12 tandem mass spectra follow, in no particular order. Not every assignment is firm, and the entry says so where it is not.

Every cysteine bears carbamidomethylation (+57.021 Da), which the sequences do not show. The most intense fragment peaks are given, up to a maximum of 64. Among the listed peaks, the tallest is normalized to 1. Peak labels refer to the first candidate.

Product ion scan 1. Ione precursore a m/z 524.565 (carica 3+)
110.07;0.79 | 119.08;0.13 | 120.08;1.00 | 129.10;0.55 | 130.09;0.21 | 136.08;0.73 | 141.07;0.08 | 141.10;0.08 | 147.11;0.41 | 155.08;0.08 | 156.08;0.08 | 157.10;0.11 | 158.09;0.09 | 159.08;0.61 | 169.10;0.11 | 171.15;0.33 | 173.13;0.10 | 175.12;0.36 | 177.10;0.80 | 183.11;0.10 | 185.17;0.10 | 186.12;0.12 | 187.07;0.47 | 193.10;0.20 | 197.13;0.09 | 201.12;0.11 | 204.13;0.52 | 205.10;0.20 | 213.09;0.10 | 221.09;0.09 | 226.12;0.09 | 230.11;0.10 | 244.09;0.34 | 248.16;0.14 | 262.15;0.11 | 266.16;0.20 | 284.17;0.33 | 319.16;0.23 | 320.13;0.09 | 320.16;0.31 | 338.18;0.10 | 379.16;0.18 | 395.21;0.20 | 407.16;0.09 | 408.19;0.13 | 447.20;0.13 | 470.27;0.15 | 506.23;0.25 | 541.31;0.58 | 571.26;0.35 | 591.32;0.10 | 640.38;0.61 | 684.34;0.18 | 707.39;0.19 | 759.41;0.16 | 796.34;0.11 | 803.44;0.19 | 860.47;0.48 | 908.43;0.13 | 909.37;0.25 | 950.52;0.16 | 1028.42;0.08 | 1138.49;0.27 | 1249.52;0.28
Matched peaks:
- 147.11: y1 +K
- 248.16: y2 +T
- 408.19: y3 +C
- 571.26: y4 +Y
- 684.34: y5 +I
- 908.43: y7 +SH
- 1138.49: y9 +DD
- 205.10: b2 +GF
- 129.10: y1-H2O
- 130.09: y1-NH3
- 1249.52: y10-NH3
- 177.10: a2
- 338.18: SHI internal
- 110.07: imm. H
- 120.08: imm. F
- 136.08: imm. Y
Proposed sequence: GFTQDDSHIYCTK
Chance of being right: 99%
Mods: only the fixed ones
Calculated mass: 1570.6722 Da
Bond coverage: 8 of 12
Protein's organism: Streptomyces rimosus
Observed mass: 1570.673 Da
Stretches of unproven order: G1-F2, T3-Q4, S7-H8

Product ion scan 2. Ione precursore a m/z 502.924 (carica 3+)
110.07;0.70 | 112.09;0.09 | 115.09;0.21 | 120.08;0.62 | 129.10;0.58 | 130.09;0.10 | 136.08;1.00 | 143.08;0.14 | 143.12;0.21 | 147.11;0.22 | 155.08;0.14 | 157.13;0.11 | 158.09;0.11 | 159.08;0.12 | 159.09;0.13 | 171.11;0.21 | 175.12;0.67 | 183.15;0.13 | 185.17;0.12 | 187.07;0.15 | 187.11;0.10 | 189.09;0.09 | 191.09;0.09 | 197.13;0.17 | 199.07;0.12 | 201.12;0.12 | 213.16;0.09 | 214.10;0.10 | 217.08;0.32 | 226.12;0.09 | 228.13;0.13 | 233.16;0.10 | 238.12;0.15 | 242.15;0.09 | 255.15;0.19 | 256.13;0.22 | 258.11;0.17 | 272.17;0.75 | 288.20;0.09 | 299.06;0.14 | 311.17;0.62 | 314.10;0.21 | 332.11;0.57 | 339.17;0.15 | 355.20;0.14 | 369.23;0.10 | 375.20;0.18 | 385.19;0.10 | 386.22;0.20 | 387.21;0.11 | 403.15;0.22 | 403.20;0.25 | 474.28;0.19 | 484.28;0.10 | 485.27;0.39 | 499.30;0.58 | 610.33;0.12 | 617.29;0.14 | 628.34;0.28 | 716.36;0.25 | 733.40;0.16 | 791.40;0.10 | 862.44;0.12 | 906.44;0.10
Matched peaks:
- 175.12: y1 +R
- 272.17: y2 +P
- 386.22: y3 +N
- 499.30: y4 +L
- 628.34: y5 +E
- 791.40: y6 +Y
- 906.44: y7 +D
- 197.13: b2 +VP
- 355.20: b4 +GT
- 716.36: b7 +FVD
- 158.09: y1-NH3
- 255.15: y2-NH3
- 610.33: y5-H2O
- 387.21: y6-H2O++
- 403.20: PGTF internal
- 617.29: PGTFVD internal
- 112.09: imm. R-NH3
- 120.08: imm. F
- 136.08: imm. Y
Proposed sequence: VPGTFVDYELNPR
Chance of being right: 99%
Mods: none
Calculated mass: 1505.7514 Da
Bond coverage: 9 of 12
Protein's organism: Streptomyces rimosus
Observed mass: 1505.750 Da
Stretches of unproven order: V1-P2, G3-T4, F5-V6

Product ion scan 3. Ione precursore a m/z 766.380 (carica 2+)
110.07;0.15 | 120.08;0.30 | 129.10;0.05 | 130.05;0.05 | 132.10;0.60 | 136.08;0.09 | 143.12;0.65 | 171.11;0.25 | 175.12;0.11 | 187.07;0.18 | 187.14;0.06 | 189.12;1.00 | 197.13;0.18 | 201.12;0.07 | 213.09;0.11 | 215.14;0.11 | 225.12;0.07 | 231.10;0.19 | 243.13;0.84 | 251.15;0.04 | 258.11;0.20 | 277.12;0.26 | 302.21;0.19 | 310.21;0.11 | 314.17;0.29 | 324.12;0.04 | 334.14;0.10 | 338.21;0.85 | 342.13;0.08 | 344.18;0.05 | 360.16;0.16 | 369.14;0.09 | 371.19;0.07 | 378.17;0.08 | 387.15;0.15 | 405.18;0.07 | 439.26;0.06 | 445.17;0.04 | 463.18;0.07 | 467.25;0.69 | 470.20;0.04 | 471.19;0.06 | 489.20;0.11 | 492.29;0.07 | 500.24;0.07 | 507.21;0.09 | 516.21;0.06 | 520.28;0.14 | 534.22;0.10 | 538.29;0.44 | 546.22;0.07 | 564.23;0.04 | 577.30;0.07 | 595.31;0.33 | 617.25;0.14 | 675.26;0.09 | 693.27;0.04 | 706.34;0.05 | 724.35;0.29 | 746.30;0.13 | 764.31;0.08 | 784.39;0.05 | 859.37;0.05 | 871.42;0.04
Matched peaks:
- 132.10: y1 +L
- 189.12: y2 +G
- 302.21: y3 +I
- 225.12: b2 +[Gln->pyro-Glu]-QI
- 338.21: b3 +L
- 467.25: b4 +E
- 538.29: b5 +A
- 595.31: b6 +G
- 724.35: b7 +E
- 871.42: b8 +F
- 171.11: y2-H2O
- 520.28: b5-H2O
- 577.30: b6-H2O
- 706.34: b7-H2O
- 197.13: a2
- 310.21: a3
- 439.26: a4
- 187.07: GE internal
- 213.09: ET-H2O internal
- 215.14: LE-CO internal
- 231.10: ET internal
- 243.13: LE internal
- 258.11: EAG internal
- 277.12: EF internal
- 314.17: LEA internal
- 334.14: GEF internal
- 344.18: TEI internal
- 360.16: FET-H2O internal
- 371.19: LEAG internal
- 378.17: FET internal
- 387.15: EAGE internal
- 405.18: AGEF internal
- 463.18: GEFE internal
- 507.21: EFET internal
- 120.08: imm. F
Proposed sequence: [Gln->pyro-Glu]-QILEAGEFETEIGL
Chance of being right: 99%
Mods: cyclisation to pyroglutamate on the N-terminus
Calculated mass: 1530.7454 Da
Bond coverage: 10 of 13
Protein's organism: Streptomyces rimosus
Observed mass: 1530.745 Da
Stretches of unproven order: Q1-I2, E9-E11

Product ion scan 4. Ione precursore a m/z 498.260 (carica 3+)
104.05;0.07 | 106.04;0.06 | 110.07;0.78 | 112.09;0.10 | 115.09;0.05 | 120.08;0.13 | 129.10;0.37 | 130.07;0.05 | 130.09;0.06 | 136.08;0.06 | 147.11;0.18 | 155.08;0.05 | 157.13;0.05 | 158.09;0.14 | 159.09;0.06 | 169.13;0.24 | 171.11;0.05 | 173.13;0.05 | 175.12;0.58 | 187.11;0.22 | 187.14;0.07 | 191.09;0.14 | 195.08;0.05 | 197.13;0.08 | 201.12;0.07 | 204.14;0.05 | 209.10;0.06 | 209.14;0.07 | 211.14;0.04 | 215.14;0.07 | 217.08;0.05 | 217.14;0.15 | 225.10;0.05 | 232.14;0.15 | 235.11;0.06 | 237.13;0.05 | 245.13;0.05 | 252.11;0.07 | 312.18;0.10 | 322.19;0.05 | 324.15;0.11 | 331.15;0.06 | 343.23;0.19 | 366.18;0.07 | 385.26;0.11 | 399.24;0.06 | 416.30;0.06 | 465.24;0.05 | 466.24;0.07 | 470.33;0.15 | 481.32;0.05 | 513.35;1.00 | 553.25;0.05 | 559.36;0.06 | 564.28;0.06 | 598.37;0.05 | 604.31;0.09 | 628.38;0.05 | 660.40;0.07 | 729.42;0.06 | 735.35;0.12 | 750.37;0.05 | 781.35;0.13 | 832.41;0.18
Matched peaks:
- 147.11: y1 +K
- 416.30: y3 +LR
- 513.35: y4 +P
- 628.38: y5 +D
- 729.42: y6 +T
- 129.10: y1-H2O
- 130.09: y1-NH3
- 195.08: b2-NH3
- 331.15: b3-H2O
- 110.07: imm. H
- 112.09: imm. R-NH3
- 159.09: imm. W
Proposed sequence: NPHWSAATDPLRK
Chance of being right: 90%
Mods: none
Calculated mass: 1491.7583 Da
Bond coverage: 5 of 12
Protein's organism: Streptomyces rimosus
Observed mass: 1491.758 Da
Stretches of unproven order: N1-A7, L11-R12

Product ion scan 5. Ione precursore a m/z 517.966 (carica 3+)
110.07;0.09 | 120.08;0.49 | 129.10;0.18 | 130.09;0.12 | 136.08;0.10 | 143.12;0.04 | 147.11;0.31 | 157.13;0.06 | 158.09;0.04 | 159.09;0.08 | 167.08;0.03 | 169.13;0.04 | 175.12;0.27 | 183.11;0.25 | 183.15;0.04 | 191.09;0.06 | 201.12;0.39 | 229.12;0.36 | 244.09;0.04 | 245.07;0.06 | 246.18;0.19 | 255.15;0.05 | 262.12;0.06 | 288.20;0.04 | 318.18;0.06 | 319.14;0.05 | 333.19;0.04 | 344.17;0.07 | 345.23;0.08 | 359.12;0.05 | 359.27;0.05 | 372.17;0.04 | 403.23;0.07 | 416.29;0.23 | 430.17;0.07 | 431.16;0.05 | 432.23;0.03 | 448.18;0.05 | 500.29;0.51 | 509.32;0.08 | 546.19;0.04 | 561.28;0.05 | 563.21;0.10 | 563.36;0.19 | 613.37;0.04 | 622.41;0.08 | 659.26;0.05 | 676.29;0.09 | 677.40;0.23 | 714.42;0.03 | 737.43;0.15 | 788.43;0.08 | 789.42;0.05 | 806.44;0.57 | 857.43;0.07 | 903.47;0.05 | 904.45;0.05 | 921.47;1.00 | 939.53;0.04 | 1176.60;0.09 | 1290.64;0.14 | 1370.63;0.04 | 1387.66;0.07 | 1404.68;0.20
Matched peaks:
- 175.12: y1 +R
- 403.23: y3 +LD
- 500.29: y4 +P
- 613.37: y5 +L
- 714.42: y6 +T
- 509.32: b5
- 622.41: b6 +I
- 737.43: b7 +D
- 939.53: b9 +TT
- 158.09: y1-NH3
- 129.10: a2
Proposed sequence: GVRPVIDTTLPLDR
Chance of being right: 99%
Mods: none
Calculated mass: 1550.8780 Da
Bond coverage: 8 of 13
Protein's organism: Streptomyces rimosus
Observed mass: 1550.876 Da
Stretches of unproven order: G1-V5, L12-D13

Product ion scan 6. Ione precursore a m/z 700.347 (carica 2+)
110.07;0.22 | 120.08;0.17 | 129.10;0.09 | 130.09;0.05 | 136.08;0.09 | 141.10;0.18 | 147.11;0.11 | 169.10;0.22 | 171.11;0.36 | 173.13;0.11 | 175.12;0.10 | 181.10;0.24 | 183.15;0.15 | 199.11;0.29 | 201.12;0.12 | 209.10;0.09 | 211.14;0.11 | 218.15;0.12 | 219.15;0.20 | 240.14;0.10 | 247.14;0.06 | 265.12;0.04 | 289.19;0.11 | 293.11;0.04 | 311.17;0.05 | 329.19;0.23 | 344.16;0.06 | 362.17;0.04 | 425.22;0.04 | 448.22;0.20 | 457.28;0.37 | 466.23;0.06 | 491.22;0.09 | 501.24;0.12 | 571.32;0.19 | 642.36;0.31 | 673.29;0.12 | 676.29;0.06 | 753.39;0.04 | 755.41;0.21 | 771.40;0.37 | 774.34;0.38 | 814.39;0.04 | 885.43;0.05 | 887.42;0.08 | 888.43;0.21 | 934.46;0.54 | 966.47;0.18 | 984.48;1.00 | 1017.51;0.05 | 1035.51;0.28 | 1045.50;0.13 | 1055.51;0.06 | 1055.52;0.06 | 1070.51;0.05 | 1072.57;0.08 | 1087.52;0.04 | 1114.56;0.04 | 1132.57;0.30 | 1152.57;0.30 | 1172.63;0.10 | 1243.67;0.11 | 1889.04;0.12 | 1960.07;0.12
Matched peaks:
- 147.11: y1 +K
- 218.15: y2 +A
- 289.19: y3 +A
- 457.28: y5 +PA
- 571.32: y6 +N
- 642.36: y7 +A
- 771.40: y8 +E
- 934.46: y9 +Y
- 1035.51: y10 +T
- 1132.57: y11 +P
- 466.23: b5
- 129.10: y1-H2O
- 130.09: y1-NH3
- 201.12: y2-NH3
- 753.39: y8-H2O
- 1017.51: y10-H2O
- 1114.56: y11-H2O
- 448.22: b5-H2O
- 240.14: a3
- 311.17: PAAA internal
- 344.16: PTY-H2O internal
- 362.17: PTY internal
- 491.22: PTYE internal
- 676.29: PTYEAN internal
- 136.08: imm. Y
Proposed sequence: [Gln->pyro-Glu]-QGVPTYEANPAAAK
Chance of being right: 99%
Mods: cyclisation to pyroglutamate on the N-terminus
Calculated mass: 1398.6779 Da
Bond coverage: 10 of 13
Protein's organism: Streptomyces rimosus
Observed mass: 1398.679 Da
Stretches of unproven order: Q1-V3, P10-A11

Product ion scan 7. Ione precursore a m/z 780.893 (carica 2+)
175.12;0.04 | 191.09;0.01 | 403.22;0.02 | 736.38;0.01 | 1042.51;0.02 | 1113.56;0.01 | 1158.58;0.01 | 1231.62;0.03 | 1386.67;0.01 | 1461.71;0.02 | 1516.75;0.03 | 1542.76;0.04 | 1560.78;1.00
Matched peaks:
- 175.12: y1 +R
- 403.22: y3 +PM
- 1231.62: y11
- 1461.71: y13 +TE
- 1158.58: b11
- 1386.67: b13 +PM
- 1042.51: y9-NH3
- 1113.56: y10-NH3
- 1560.78: precursor
Proposed sequence: VTETAGQESVRPMR
Chance of being right: 90%
Mods: none
Calculated mass: 1559.7726 Da
Bond coverage: 4 of 13
Protein's organism: Streptomyces rimosus
Observed mass: 1559.771 Da
Stretches of unproven order: T2-E3, T4-R11, P12-M13

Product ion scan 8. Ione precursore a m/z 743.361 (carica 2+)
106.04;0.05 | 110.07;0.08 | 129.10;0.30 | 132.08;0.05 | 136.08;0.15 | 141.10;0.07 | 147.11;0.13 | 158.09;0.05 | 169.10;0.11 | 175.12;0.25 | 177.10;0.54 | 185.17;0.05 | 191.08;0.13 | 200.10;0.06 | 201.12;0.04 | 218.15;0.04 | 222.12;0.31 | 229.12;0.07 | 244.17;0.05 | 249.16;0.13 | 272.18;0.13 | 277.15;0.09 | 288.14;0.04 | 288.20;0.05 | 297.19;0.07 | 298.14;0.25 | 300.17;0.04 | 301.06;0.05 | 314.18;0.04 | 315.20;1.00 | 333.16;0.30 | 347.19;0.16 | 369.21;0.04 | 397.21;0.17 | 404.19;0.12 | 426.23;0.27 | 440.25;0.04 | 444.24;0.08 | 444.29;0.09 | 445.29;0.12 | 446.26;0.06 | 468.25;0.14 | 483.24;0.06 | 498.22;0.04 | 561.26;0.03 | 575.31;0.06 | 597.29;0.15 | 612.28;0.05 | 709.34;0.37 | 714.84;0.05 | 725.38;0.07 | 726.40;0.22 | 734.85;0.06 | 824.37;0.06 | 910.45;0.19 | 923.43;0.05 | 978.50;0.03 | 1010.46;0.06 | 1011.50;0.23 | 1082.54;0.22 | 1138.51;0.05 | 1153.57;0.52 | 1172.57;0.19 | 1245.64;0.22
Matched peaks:
- 175.12: y1 +R
- 612.28: y5
- 709.34: y6 +P
- 824.37: y7 +D
- 923.43: y8 +V
- 1010.46: y9 +S
- 1138.51: y10 +Q
- 277.15: b2 +YL
- 158.09: y1-NH3
- 561.26: y10-NH3++
- 249.16: a2
- 734.85: precursor-NH3++
- 110.07: imm. H
- 136.08: imm. Y
Proposed sequence: YLAQSVDPADHNR
Chance of being right: 90%
Mods: none
Calculated mass: 1484.7008 Da
Bond coverage: 8 of 12
Protein's organism: Streptomyces rimosus
Observed mass: 1484.707 Da
Stretches of unproven order: Y1-L2, A9-N12

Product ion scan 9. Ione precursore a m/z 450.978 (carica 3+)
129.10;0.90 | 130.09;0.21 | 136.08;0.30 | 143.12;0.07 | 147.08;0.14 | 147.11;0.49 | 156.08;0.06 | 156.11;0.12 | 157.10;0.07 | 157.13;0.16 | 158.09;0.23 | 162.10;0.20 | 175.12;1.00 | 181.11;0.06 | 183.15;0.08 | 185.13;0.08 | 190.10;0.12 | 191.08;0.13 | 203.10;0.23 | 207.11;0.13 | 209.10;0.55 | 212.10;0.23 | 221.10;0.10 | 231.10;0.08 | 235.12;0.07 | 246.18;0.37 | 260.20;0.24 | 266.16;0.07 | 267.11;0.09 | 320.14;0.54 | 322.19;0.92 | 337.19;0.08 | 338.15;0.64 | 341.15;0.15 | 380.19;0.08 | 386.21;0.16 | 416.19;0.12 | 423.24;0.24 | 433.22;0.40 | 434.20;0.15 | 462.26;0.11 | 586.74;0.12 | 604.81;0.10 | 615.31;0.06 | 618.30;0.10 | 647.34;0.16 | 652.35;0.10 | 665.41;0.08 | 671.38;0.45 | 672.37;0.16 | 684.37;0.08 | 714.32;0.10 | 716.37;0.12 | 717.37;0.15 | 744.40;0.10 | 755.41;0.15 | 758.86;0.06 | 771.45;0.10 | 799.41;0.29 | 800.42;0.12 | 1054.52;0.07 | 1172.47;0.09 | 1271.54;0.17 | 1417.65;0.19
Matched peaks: no assignments
Proposed sequence: no confident match
Observed mass: 1349.912 Da

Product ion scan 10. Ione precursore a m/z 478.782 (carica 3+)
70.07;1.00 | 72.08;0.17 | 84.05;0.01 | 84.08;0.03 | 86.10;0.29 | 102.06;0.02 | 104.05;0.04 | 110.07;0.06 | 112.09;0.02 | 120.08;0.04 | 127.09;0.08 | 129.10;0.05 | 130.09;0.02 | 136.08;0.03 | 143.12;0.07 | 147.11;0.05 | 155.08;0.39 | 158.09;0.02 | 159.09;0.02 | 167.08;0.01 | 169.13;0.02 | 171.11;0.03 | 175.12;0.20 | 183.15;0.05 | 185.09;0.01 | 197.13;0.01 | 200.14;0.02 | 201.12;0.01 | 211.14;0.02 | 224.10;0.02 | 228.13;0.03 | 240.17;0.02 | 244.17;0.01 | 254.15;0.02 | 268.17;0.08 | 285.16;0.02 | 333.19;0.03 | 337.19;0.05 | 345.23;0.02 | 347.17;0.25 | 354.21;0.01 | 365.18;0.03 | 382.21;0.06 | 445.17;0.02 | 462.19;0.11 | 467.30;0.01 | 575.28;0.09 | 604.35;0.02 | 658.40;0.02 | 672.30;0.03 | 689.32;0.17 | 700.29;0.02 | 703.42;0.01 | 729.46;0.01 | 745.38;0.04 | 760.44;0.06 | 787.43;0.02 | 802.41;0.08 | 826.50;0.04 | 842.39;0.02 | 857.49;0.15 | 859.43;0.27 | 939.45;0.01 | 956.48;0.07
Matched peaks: no assignments
Proposed sequence: unidentified
Observed mass: 1433.324 Da

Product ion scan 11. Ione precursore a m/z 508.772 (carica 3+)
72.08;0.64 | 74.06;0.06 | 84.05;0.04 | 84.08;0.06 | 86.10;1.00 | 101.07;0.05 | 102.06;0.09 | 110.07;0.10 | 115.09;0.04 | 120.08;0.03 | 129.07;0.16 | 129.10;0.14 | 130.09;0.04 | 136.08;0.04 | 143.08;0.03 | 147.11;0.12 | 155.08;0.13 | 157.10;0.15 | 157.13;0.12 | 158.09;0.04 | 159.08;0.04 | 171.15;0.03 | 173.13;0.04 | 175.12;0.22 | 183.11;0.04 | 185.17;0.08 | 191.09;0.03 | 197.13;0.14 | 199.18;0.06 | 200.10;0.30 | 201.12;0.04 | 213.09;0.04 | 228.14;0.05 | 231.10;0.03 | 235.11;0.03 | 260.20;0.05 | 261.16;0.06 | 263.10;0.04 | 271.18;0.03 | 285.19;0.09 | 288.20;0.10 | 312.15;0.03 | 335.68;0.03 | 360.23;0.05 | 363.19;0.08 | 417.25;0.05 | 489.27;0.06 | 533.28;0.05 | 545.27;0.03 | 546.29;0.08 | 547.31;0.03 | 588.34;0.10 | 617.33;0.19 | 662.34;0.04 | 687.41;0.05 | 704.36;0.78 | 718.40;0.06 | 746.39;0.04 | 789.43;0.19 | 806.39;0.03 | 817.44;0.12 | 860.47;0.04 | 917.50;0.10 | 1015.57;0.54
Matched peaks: no assignments
Proposed sequence: no confident match
Observed mass: 1523.294 Da

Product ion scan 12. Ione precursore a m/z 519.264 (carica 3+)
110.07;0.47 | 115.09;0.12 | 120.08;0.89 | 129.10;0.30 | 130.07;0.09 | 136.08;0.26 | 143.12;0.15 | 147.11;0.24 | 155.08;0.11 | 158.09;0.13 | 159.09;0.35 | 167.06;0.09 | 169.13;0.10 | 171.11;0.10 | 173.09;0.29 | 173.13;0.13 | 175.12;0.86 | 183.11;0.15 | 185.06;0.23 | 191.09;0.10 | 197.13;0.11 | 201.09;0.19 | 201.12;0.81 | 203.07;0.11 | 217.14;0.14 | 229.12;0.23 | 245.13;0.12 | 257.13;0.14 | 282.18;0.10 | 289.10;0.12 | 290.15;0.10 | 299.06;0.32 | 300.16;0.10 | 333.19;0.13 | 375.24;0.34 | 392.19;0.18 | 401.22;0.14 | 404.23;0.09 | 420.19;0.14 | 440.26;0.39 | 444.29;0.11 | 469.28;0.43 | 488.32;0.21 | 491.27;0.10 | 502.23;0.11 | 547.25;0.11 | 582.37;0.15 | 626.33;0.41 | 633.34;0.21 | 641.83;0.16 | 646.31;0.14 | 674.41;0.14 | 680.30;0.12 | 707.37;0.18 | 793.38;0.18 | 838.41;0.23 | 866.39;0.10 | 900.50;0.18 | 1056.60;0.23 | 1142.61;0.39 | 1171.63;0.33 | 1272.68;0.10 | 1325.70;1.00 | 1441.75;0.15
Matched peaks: no assignments
Proposed sequence: unassigned
Observed mass: 1554.770 Da

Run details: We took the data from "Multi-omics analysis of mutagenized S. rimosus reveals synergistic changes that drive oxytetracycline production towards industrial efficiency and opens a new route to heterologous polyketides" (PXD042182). Source species: Streptomyces rimosus subsp. rimosus. Proteins were subjected to digestion with trypsin. Instrument for these spectra: Q Exactive HF. Peaks come from MaxQuant's processed lists, in which most multiply charged fragments are given as 1+.